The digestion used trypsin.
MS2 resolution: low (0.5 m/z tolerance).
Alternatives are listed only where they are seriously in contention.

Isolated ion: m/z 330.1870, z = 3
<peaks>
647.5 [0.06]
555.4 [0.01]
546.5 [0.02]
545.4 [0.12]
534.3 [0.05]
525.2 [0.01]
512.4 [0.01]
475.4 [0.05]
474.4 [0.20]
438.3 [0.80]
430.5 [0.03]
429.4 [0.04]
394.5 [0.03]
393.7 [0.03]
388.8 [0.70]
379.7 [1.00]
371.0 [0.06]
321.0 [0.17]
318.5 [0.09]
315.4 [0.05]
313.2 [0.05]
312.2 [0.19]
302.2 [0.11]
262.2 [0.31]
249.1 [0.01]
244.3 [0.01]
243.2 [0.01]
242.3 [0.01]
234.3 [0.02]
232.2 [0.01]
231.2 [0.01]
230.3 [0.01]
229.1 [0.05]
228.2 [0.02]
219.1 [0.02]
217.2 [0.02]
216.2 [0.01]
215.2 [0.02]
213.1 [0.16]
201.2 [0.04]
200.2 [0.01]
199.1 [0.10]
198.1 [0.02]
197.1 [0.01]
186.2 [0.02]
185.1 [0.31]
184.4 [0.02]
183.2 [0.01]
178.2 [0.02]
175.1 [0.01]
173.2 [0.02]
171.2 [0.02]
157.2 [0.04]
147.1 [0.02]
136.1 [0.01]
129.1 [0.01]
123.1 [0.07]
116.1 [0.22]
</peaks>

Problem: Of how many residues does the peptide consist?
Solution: Number of residues: 8.

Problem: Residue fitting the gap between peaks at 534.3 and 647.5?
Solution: They sit 113.2 apart, and that matches leucine or isoleucine (L/I) (residue mass 113.1).

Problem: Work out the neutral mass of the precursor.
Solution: Using (m/z − 1.00728) × 3, the mass is 987.539 Da.

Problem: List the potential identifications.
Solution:
* IVELYHSK, probability 0.99

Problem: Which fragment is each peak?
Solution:
185.1 a2
213.1 b2
228.2 b4^2
379.7 y6-H2O^2
388.8 y6^2
438.3 y7^2
534.3 y4
647.5 y5

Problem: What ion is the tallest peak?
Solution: At m/z 379.7: y6-H2O^2, corresponding to the last 6 residues (ELYHSK), charge 2+ after loss of water.

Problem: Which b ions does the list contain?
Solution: b2 and b4.

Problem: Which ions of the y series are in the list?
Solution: y4, y5, y6 and y7.